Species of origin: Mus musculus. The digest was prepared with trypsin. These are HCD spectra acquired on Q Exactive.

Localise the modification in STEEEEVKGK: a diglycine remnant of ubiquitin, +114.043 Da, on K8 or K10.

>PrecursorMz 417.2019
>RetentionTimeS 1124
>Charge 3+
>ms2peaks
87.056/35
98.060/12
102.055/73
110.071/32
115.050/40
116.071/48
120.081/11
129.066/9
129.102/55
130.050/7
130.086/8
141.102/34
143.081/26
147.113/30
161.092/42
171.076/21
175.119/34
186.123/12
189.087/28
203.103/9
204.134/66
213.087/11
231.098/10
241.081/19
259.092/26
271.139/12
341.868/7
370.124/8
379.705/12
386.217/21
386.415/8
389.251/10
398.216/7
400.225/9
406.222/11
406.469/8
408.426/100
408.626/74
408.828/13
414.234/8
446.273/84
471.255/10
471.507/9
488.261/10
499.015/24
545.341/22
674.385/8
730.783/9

Localized to K8: STEEEEVK[GG]GK. Ion evidence (y1 at 147.113 and y2 at 204.134) fits K8, not K10.

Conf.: 99%
Peak annotations:
* 147.113 = y1
* 204.134 = y2
* 446.273 = y3
* 545.341 = y4
* 674.385 = y5
* 189.087 = b2
* 129.102 = y1-H2O
* 130.086 = y1-NH3
* 186.123 = y2-H2O
* 171.076 = b2-H2O
* 161.092 = a2
* 471.255 = int(EVK[GG])
* 102.055 = E immonium